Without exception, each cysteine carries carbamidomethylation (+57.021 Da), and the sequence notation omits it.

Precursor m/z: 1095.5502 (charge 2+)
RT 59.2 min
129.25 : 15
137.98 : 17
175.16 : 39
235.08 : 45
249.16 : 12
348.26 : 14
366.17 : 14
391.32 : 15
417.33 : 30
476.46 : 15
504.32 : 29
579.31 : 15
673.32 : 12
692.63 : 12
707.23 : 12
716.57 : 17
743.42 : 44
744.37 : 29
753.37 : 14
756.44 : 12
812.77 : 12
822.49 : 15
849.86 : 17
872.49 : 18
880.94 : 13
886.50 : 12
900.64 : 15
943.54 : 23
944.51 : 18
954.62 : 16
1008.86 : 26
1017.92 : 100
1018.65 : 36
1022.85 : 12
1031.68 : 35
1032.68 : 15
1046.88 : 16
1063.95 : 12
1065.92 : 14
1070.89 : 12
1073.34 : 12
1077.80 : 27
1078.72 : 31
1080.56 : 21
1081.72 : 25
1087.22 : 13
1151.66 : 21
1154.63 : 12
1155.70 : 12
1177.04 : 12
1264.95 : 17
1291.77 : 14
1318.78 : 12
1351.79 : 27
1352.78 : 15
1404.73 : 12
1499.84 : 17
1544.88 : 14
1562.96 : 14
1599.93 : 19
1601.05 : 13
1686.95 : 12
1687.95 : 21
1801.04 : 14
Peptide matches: {"GVPHLSTFSLAHAEPGGDIER": 0.99}
Formula: C96H148N28O31
Calculated mass: 2189.0865 Da
Mass error: -0.3 ppm
Bonds covered: 13 of 20
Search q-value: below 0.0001
From protein: Bax inhibitor 1, related protein (TGME49_255895, S8F3E8)
Position in protein: 77-97
Order not shown by the fragments: G1-V2, P3-H4, T7-F8, S9-L10, G16-D18, I19-E20
Ions assigned:
ion	m/z
y(1)	175.16
y(3)	417.33
y(7)	743.42
y(8)	872.49
y(9)	943.54
y(10)	1080.56
y(11)	1151.66
y(13)	1351.79
y(15)	1599.93
y(16)	1686.95
y(17)(2+)	900.64
y(19)(2+)	1017.92
b(4)	391.32
b(5)	504.32
b(13)	1318.78
b(15)	1544.88
b(8)-NH3	822.49
a(2)	129.25
a(5)	476.46
y(9) M+1	944.51
y(13) M+1	1352.78
y(15) M+1	1601.05

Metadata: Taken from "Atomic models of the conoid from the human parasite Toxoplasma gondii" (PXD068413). The sample originates from Toxoplasma gondii. Digestion: trypsin. The mass spectrometer was Orbitrap Eclipse. Fragments were measured at unit resolution, so match them within 0.5 m/z.